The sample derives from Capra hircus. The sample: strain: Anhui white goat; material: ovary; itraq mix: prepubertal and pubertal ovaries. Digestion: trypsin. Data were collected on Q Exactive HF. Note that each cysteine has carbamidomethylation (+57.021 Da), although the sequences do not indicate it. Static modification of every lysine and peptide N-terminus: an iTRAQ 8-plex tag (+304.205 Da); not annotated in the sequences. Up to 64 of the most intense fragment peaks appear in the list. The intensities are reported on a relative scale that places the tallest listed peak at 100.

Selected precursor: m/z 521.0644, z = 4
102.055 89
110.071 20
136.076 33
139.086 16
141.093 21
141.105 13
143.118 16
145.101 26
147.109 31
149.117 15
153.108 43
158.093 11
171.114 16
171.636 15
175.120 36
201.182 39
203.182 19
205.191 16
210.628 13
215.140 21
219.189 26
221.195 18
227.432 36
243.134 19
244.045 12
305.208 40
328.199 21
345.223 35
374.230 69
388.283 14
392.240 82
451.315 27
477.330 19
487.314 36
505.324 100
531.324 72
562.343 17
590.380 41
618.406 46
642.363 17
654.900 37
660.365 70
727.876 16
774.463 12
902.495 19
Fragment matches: 175.120 -> y1, 345.223 -> y3, 531.324 -> y5, 660.365 -> y6, 902.495 -> y8, 392.240 -> b1, 505.324 -> b2, 618.406 -> b3, 590.380 -> b5^2, 654.900 -> b6^2, 158.093 -> y1-NH3, 328.199 -> y3-NH3, 642.363 -> y6-H2O, 487.314 -> b2-H2O, 477.330 -> a2, 143.118 -> GI-CO internal, 171.114 -> GI internal, 215.140 -> LE-CO internal, 243.134 -> LE internal, 102.055 -> immonium E
Candidate sequences:
* SLLEKELESVGIR (99%)
Mods: only the fixed ones; Chemical formula: C78[13C]14H161N23[15N]2O28; Calculated monoisotopic mass: 2080.2353 Da; Share of listed intensity explained: 57%; Backbone bonds with an ion: 9 of 12; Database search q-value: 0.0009; Source protein: Developmentally regulated GTP binding protein 2 (DRG2, A0A8C2RDY0); Residues: 157-169; Order not shown by the fragments: E4-K5, S9-V10, G11-I12